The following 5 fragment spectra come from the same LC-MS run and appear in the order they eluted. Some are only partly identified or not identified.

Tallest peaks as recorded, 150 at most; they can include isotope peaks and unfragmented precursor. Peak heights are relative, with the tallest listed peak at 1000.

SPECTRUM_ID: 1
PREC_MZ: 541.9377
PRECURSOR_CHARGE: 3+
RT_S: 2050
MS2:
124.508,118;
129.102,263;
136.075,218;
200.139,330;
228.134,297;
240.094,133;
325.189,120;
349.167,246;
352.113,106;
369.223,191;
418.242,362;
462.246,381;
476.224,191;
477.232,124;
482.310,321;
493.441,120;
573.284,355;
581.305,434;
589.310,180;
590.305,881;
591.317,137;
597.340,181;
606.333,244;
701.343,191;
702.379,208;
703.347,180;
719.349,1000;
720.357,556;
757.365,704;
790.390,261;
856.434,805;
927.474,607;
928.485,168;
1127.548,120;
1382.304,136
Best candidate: QHLNLNNAEQLC[+57.0215]R[+14.0157]
P(correct): 90%
Intensity explained: 49%
Peak labels:
internal LN-28: 200.139
internal LN: 228.134
y2: 349.167
y3: 462.246
b4-17: 476.224
y4-17: 573.284
b5-17: 589.310
y4: 590.305
b5: 606.333
y5-18: 701.343
b6-17: 703.347
y5: 719.349
y5 iso1: 720.357
y6: 790.390

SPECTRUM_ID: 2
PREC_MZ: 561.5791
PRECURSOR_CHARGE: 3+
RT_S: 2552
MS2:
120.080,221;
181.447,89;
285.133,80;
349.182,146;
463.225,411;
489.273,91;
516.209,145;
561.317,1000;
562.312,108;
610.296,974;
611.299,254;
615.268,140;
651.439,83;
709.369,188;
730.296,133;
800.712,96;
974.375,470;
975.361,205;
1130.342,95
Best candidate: FHGC[+71.0371]VDEDVFNSSR
P(correct): 70%
Runners-up: none of these (30%)
Peak labels:
imm(F): 120.080
b2: 285.133
y3: 349.182
y4: 463.225
b4: 516.209
y5: 610.296
y5 iso1: 611.299
b5: 615.268
y6: 709.369
b6: 730.296
b8: 974.375

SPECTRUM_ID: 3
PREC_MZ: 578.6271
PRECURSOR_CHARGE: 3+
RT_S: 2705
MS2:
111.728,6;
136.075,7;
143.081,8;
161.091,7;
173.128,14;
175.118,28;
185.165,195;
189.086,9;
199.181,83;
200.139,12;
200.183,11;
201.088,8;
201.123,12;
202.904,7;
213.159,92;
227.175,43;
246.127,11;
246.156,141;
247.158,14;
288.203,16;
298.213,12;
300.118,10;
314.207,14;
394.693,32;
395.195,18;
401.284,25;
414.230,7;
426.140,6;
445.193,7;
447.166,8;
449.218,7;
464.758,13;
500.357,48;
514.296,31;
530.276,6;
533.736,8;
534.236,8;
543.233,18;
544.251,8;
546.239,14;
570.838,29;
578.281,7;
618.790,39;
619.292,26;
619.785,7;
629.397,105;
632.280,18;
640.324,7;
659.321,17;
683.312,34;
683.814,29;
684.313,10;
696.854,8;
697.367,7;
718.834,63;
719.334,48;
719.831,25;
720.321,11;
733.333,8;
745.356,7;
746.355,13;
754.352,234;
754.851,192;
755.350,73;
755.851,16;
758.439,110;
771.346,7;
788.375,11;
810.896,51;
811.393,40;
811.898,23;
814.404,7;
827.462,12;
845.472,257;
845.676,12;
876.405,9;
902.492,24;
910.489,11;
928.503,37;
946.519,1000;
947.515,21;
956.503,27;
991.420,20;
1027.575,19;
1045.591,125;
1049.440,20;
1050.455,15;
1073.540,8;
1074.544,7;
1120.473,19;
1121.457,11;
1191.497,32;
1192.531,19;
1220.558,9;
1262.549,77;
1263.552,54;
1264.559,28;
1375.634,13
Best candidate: unassigned

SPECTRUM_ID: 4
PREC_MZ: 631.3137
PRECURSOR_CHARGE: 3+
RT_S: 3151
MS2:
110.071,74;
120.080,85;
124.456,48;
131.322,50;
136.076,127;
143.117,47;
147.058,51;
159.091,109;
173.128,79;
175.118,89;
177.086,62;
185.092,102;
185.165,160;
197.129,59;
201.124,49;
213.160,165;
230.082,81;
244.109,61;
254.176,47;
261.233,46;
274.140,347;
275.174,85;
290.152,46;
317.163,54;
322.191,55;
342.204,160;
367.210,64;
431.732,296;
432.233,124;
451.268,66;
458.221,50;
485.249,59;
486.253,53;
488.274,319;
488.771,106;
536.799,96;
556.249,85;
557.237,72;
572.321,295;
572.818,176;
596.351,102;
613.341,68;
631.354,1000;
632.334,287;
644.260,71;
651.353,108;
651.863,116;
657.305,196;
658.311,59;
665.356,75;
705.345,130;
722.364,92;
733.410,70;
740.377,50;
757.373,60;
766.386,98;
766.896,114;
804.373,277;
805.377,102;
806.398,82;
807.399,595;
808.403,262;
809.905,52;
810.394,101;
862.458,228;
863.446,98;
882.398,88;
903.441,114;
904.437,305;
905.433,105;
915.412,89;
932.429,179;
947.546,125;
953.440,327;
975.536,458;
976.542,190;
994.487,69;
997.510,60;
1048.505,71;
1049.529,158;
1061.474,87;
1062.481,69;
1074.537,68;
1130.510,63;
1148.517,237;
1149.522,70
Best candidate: RTPLQHELPAWSDSPSA
P(correct): 99%
Intensity explained: 32%
Peak labels:
imm(H): 110.071
imm(W): 159.091
y2: 177.086
y3: 274.140
b6^2: 367.210
b7^2: 431.732
b7^2 iso1: 432.233
b4-17: 451.268
b8^2: 488.274
b8^2 iso1: 488.771
b9^2: 536.799
internal PAWSD: 557.237
b10^2: 572.321
b10^2 iso1: 572.818
b5: 596.351
b11^2: 665.356
b6: 733.410
b13-18^2: 757.373
b13^2: 766.386
b14^2: 809.905
b7: 862.458
a8: 947.546
b8: 975.536
b8 iso1: 976.542

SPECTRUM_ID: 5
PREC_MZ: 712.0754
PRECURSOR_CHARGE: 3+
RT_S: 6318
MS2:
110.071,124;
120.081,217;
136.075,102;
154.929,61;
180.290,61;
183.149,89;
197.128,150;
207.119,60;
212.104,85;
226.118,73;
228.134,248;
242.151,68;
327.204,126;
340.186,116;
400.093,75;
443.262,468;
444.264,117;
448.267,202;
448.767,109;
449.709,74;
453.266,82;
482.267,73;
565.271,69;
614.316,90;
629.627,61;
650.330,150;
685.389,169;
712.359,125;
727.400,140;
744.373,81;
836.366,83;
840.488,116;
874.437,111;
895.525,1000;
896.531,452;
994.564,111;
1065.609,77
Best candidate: LNVASELIQTAVPLELPQAK
P(correct): 90%
Intensity explained: 65%
Source protein: Apoptosis, caspase activation inhibitor (Predicted), isoform CRA_a (Aven, A6HP55)
Peak labels:
internal VP: 197.128
internal PQ: 226.118
b2: 228.134
internal IQ: 242.151
b3: 327.204
internal PLE: 340.186
y4: 443.262
y4 iso1: 444.264
y8^2: 448.267
y8^2 iso1: 448.767
b6: 614.316
y6: 685.389
b7: 727.400
b8: 840.488
y8: 895.525
y8 iso1: 896.531

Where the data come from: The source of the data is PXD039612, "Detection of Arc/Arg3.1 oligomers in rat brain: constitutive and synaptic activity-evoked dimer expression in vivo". The analysed material came from Rattus norvegicus. Enzyme used for proteolysis: trypsin. The peptide ions were fragmented by HCD; the mass spectrometer was Orbitrap Exploris 480.